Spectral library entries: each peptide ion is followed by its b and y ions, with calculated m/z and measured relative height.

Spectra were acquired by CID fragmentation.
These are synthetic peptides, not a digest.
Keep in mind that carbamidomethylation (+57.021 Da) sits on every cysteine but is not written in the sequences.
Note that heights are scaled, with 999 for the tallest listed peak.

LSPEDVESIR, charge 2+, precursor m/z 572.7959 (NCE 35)
175.1190 3 y1
201.1234 12 b2
288.2030 4 y2
298.1761 1 b3
302.1767 1 y5^2
375.2350 11 y3
424.2114 1 y7^2
427.2187 3 b4
472.7378 999 y8^2
504.2776 17 y4
516.2538 21 y9^2
542.2457 10 b5
603.3461 11 y5
641.3141 9 b6
718.3730 12 y6
770.3567 6 b7
847.4156 5 y7
857.3887 1 b8
944.4683 67 y8
970.4728 5 b9
1031.5004 5 y9

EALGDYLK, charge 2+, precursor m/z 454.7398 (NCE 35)
147.1128 144 y1
201.0870 45 b2
260.1969 165 y2
298.1579 6 y5^2
314.1711 23 b3
354.7000 881 y6^2
371.1925 6 b4
390.2185 14 y7^2
423.2602 444 y3
486.2195 14 b5
538.2871 213 y4
595.3086 999 y5
649.2828 17 b6
708.3926 147 y6
762.3668 51 b7
779.4298 16 y7

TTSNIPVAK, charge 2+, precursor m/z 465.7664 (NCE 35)
147.1128 22 y1
203.1026 283 b2
207.6392 1 y4^2
218.1499 28 y2
264.1812 1 y5^2
290.1347 6 b3
317.2183 11 y3
321.2027 2 y6^2
364.7187 46 y7^2
404.1776 28 b4
414.2711 378 y4
415.2425 133 y8^2
517.2617 138 b5
527.3552 67 y5
614.3144 6 b6
641.3981 101 y6
713.3828 19 b7
728.4301 999 y7
784.4199 46 b8
829.4778 14 y8

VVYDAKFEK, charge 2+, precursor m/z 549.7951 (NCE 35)
199.1441 105 b2
276.1554 122 y2
276.1630 122 y4^2
362.2074 80 b3
369.1951 4 y6^2
412.2211 1 b7^2
423.2238 41 y3
450.7267 585 y7^2
476.7424 41 b8^2
477.2344 29 b4
500.2609 224 y8^2
622.3559 81 y5
676.3665 6 b6
737.3828 999 y6
823.4349 97 b7
900.4462 579 y7
952.4775 165 b8
999.5146 18 y8

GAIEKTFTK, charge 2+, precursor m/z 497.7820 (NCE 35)
147.1128 33 y1
242.1499 104 b3
248.1605 99 y2
250.1474 2 b5^2
312.6894 4 y5^2
371.1925 93 b4
377.2107 41 y6^2
395.2289 82 y3
424.7292 75 b8^2
433.7527 999 y7^2
469.2713 123 y8^2
600.3351 50 b6
624.3715 411 y5
747.4036 56 b7
753.4141 575 y6
848.4512 139 b8
866.4982 148 y7
937.5353 1 y8